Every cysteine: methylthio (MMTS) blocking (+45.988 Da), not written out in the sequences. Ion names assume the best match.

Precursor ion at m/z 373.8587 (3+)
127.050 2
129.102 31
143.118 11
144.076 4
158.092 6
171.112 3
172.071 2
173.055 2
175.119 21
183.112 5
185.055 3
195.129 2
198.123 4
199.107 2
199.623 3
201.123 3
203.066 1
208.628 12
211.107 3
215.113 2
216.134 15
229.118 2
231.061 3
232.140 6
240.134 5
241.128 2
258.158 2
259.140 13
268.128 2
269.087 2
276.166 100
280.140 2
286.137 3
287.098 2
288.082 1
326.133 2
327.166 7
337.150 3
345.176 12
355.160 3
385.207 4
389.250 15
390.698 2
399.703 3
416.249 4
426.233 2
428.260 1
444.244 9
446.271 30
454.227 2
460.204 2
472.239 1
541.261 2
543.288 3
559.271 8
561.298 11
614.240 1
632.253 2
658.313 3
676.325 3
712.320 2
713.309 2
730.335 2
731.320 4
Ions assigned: GI-CO internal 143.118, y1-NH3 158.092, GI internal 171.112, DG internal 173.055, y1 175.119, y3 2+ 195.129, b2-H2O 198.123, b2-NH3 199.107, EV-CO internal 201.123, DD-CO internal 203.066, EV-H2O internal 211.107, b2 216.134, EV internal 229.118, DD internal 231.061, y2-H2O 258.158, y2-NH3 259.140, y2 276.166, b5 2+ 280.140, DGI internal 286.137, DDG internal 288.082, b3-H2O 327.166, b3 345.176, y3 389.250, a4 416.249, b4-H2O 426.233, y4-H2O 428.260, b4 444.244, y4 446.271, KEVD internal 472.239, b5-H2O 541.261, y5-H2O 543.288, b5 559.271, y5 561.298, y6-H2O 658.313, y6 676.325, b7-H2O 713.309, b7 731.320
Peptide matches:
- SKEVDDGITR - 0.99
Modified residues: none; Molecular formula: C45H78N14O19; Mass error: -2.2 ppm; Backbone bonds with an ion: 8 of 9

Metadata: Species: Marchantia polymorpha. The proteins were cleaved with trypsin. The mass spectrometer used was Orbitrap Exploris 480, with HCD as the fragmentation method.